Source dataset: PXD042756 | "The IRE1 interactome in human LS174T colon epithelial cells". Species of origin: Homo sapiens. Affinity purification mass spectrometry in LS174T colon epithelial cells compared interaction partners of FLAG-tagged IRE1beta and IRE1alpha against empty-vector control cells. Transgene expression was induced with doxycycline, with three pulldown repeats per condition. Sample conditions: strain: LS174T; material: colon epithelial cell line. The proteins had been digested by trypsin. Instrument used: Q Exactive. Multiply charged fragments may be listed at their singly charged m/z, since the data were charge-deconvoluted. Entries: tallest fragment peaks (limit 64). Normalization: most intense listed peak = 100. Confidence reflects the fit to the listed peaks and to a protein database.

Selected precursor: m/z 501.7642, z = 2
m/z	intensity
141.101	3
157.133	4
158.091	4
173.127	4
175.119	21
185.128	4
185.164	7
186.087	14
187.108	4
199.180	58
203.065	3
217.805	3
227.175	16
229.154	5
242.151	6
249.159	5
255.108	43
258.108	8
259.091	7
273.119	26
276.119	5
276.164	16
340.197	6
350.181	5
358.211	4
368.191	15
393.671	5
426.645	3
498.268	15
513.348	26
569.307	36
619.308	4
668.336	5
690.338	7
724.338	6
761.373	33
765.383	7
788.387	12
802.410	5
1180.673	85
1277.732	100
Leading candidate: IQAADIDTR (confidence 75%)
Neutral mass: 1001.514 Da
Peak labels:
  158.091 y1-17
  175.119 y1
  242.151 b2
  276.164 y2
  619.308 y5
  690.338 y6
  761.373 y7